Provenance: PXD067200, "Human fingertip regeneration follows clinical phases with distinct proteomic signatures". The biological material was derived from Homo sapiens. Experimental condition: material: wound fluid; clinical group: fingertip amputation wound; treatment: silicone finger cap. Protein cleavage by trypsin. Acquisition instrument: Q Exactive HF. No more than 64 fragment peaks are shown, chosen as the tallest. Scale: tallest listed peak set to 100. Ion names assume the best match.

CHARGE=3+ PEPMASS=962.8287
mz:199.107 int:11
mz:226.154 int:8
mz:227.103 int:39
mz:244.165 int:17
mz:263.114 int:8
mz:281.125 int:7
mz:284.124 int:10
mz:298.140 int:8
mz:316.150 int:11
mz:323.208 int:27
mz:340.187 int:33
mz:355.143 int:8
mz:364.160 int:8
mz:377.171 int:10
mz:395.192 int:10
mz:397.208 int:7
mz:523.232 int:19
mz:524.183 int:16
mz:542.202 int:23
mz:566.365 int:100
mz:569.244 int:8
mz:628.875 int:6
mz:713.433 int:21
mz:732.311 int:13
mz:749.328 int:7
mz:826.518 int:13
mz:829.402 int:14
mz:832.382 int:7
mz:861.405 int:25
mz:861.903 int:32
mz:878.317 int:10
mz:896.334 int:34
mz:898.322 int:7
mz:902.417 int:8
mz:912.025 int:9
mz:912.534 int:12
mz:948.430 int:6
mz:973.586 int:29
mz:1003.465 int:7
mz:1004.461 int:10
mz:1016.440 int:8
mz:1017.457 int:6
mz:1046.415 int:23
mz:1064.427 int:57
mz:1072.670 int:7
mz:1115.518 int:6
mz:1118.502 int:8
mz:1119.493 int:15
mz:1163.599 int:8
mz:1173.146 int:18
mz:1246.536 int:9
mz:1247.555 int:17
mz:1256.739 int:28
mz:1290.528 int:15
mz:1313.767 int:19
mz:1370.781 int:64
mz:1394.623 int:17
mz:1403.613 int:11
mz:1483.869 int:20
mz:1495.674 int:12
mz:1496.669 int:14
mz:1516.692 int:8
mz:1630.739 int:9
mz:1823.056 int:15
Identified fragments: y5 566.365, y13 1370.781, b9 1064.427, int(PE) 227.103, b7 896.334, int(PEL) 340.187, y8 973.586, y11 1256.739, int(PPK) 323.208, b9-H2O 1046.415, b4 542.202, y6 713.433, y14 1483.869, int(PPC(+57.02)PA) 523.232, y12 1313.767, y22^2 1173.146, y2 244.165, y17 1823.056, b11 1290.528, y7 826.518, y17^2 13C 912.534, b12 1403.613, int(PE-CO) 199.107, b7-H2O 878.317, int(PAPE) 395.192, y17^2 912.025, b15 1630.739, b13 1516.692, int(APE) 298.140, y2-H2O 226.154, b2-H2O 263.114, int(C(+57.02)PP) 355.143, b3-H2O 364.160, b2 281.125, y11^2 628.875
Sequence: (+42.01)-THTC(+57.02)PPC(+57.02)PAPELLGGPSVFLFPPKPK
Reliability: fairly high, 90%
Elemental formula: C134H204N32O35S2
Calculated mass: 2885.4608 Da
Precursor error: +1.2 ppm
Backbone bonds with an ion: 14 of 25
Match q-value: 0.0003
Precursor neutral mass: 2885.464 Da
Order not shown by the fragments: T1-H2, T3-C4, P5-C7, P8-A9, P10-E11, P16-V18, P22-K24, P25-K26